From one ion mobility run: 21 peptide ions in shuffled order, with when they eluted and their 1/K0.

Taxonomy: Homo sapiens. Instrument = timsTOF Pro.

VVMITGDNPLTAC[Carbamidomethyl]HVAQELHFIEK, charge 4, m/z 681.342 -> 1/K0 0.938, RT 78.8 min
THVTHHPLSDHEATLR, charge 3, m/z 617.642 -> 1/K0 0.882, RT 17.6 min
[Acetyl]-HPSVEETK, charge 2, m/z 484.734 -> 1/K0 0.825, RT 34.1 min
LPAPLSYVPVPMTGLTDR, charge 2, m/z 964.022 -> 1/K0 1.159, RT 93.8 min
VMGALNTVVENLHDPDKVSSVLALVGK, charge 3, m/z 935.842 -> 1/K0 1.092, RT 92.4 min
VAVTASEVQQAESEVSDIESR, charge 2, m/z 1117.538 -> 1/K0 1.214, RT 72.4 min
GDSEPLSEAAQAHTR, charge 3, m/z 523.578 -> 1/K0 0.816, RT 28.2 min
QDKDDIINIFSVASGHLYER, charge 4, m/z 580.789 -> 1/K0 0.907, RT 80.4 min
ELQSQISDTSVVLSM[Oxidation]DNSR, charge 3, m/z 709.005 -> 1/K0 0.983, RT 55.9 min
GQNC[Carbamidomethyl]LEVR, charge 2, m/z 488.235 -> 1/K0 0.857, RT 22.3 min
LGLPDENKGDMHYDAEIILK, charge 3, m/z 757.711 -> 1/K0 0.966, RT 63.7 min
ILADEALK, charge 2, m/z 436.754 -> 1/K0 0.795, RT 37.5 min
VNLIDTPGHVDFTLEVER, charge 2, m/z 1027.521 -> 1/K0 1.184, RT 74.4 min
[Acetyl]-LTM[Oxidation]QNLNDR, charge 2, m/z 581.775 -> 1/K0 0.892, RT 15.8 min
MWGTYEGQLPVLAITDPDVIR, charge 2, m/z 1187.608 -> 1/K0 1.294, RT 100.5 min
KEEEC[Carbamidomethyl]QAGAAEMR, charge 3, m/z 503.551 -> 1/K0 0.764, RT 17.3 min
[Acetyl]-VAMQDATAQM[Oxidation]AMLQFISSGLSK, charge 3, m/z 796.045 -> 1/K0 0.930, RT 96.3 min
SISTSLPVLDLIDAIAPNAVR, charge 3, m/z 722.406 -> 1/K0 0.957, RT 110.4 min
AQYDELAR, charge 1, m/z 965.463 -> 1/K0 1.199, RT 28.9 min
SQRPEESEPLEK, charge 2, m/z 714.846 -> 1/K0 0.973, RT 19.7 min
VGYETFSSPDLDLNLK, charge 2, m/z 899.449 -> 1/K0 1.122, RT 75.9 min